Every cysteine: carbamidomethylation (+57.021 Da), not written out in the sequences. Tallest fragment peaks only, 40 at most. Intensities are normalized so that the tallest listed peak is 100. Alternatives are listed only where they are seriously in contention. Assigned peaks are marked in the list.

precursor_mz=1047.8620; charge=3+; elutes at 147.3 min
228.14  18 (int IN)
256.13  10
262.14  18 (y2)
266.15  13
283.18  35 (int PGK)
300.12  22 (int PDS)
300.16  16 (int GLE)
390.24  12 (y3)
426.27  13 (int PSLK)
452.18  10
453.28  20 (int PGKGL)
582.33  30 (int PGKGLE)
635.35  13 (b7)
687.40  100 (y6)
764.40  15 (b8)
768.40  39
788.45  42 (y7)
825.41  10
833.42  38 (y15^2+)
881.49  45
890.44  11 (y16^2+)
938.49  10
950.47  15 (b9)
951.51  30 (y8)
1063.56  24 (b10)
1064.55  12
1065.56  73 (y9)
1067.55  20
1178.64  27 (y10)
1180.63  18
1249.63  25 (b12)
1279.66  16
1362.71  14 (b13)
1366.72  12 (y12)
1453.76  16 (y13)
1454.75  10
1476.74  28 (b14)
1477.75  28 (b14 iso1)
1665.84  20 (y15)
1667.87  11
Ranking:
1. (-17.03)-QAPGKGLEWIGEINPDSSTINYTPSLKDK - very strong
Modified residues: cyclisation to pyroglutamate on the N-terminus
Chemical formula: C140H217N35O47
Monoisotopic mass: 3140.5666 Da
Error: -0.8 ppm
Explained intensity: 76%
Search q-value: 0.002
Precursor neutral mass: 3140.564 Da
Residues whose order the peaks leave open: Q1-L7, G11-E12, P15-D16, S18-T19, P24-L26, D28-K29

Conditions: Proteolysis: trypsin. The fragmentation method was HCD, and the measurements were made on Q Exactive HF.